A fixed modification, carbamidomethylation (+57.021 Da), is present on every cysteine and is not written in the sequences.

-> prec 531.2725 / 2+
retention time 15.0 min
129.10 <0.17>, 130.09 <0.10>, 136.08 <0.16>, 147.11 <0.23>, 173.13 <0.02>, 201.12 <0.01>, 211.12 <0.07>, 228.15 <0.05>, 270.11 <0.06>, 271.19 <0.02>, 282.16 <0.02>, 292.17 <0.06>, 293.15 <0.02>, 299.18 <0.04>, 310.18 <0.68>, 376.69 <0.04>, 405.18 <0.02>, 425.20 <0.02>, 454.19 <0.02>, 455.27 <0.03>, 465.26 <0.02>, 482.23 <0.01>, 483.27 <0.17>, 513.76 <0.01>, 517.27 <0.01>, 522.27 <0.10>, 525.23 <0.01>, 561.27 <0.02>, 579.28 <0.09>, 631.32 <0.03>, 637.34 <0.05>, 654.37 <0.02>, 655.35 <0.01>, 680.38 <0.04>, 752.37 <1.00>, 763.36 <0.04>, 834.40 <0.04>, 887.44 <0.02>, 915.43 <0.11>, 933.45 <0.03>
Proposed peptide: ARAPSPGDYK (firm)
Mods: none | Calculated mass: 1060.5302 Da
Fragment assignments: y1-H2O 129.10 | y1-NH3 130.09 | Imm-Y 136.08 | y1 147.11 | b2-NH3 211.12 | b2 228.15 | int(PGD) 270.11 | a3 271.19 | b3-NH3 282.16 | y2-H2O 292.17 | y2-NH3 293.15 | b3 299.18 | y2 310.18 | b8++ 376.69 | y3 425.20 | int(PSPGD) 454.19 | a5 455.27 | b5-H2O 465.26 | y4 482.23 | b5 483.27 | p-H2O++ 522.27 | y5-H2O 561.27 | y5 579.28 | b7 637.34 | b8 752.37 | y7 763.36 | y8 834.40 | a9 887.44 | b9 915.43

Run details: Experimental condition: run type: standard. Fragmentation was done with HCD. Sample: chemically synthesised peptides.